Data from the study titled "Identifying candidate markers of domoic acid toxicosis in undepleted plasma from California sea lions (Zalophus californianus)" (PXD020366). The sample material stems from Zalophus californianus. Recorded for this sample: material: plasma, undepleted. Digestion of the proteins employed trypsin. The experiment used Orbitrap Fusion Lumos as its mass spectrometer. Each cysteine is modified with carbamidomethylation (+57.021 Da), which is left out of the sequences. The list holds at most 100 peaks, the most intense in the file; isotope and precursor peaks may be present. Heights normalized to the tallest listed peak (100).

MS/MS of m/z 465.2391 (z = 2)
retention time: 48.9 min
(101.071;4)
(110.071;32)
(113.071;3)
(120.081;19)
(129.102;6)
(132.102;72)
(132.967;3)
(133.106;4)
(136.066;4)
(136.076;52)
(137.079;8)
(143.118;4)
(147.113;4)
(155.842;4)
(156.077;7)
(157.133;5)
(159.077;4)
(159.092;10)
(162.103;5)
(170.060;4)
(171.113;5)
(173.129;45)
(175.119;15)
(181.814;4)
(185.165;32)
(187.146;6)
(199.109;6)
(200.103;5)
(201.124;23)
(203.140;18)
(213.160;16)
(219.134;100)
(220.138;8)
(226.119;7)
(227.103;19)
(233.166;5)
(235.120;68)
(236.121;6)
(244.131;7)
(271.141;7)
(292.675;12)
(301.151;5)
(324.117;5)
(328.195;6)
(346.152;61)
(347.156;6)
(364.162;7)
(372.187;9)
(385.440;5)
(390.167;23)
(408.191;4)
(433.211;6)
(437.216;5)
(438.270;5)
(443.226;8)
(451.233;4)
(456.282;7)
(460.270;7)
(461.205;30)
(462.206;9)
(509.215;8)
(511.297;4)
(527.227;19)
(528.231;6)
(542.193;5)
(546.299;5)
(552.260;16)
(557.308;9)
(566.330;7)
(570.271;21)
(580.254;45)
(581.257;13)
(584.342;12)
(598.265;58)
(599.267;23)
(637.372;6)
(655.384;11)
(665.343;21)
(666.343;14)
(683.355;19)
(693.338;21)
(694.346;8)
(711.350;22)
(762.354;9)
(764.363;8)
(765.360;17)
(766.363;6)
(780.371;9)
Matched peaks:
H immonium	110.07
y1	132.10
y1 isotope	133.11
Y immonium	136.08
Y immonium isotope	137.08
PE-CO internal	199.11
y2-H2O	201.12
y2	219.13
y2 isotope	220.14
PE internal	227.10
b2	235.12
b2 isotope	236.12
b3-H2O	346.15
b3-H2O isotope	347.16
b3	364.16
PEY internal	390.17
PEYA internal	461.21
PEYA internal isotope	462.21
b4-H2O	509.22
b4	527.23
b4 isotope	528.23
a5	570.27
b5-H2O	580.25
b5-H2O isotope	581.26
b5	598.27
b5 isotope	599.27
a6	683.36
b6-H2O	693.34
b6-H2O isotope	694.35
b6	711.35
b7-H2O	780.37
Best match: HPEYAISL - almost certain
Modified residues: none
Elemental formula: C43H64N10O13
Precursor error: -1.9 ppm
Bond coverage: 6 of 7
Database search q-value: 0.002
From protein: Albumin (ALB, A0A6J2DJK1)
Location: 362-369
Precursor neutral mass: 928.464 Da
Order not fixed by the main ion series: H1-P2